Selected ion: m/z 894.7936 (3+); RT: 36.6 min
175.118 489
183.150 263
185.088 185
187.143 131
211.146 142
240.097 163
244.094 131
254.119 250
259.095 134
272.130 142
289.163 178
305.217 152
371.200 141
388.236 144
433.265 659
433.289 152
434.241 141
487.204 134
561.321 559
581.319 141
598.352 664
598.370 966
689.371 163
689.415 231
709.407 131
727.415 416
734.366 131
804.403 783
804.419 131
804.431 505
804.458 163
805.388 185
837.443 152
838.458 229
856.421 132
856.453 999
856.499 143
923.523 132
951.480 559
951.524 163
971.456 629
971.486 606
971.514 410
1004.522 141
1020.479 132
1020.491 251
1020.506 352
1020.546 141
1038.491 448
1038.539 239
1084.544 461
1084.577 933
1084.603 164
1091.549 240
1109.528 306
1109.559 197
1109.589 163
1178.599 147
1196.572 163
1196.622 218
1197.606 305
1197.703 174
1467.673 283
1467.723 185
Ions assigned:
175.118,y1
289.163,y2
388.236,y3
598.370,y5
727.415,y6
856.453,y7
971.486,y8
1084.577,y9
433.265,b1
561.321,b2
804.419,b4
951.480,b5
1109.559,b7
1196.572,b8
371.200,y3-NH3
709.407,y6-H2O
838.458,y7-H2O
1020.506,b6-H2O
1091.549,b7-H2O
1467.723,b11-H2O
183.150,PI-CO internal
211.146,PI internal
244.094,QD internal
259.095,EE internal
487.204,LDEE internal
305.217,intact tag
First choice: [iTRAQ8plex]-QQQDFSASSTTILDEEPIVNR
Confidence: 99%
Elemental formula: C107[13C]7H184N31[15N]O42
Precursor mass error: +5.2 ppm
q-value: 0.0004
From protein: Spliceosome associated factor 1, recruiter of U4/U6.U5 tri-snRNP (SART1, A0ABI8AJ52)
Protein positions: 619-639

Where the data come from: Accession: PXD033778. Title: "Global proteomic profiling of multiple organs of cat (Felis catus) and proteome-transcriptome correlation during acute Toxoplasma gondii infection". The specimen is from Felis catus. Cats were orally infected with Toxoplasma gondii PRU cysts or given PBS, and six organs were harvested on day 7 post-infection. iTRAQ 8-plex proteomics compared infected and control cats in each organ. Sample conditions: time: 7 days post-infection. The enzyme used for digestion was trypsin. Instrument: TripleTOF 5600.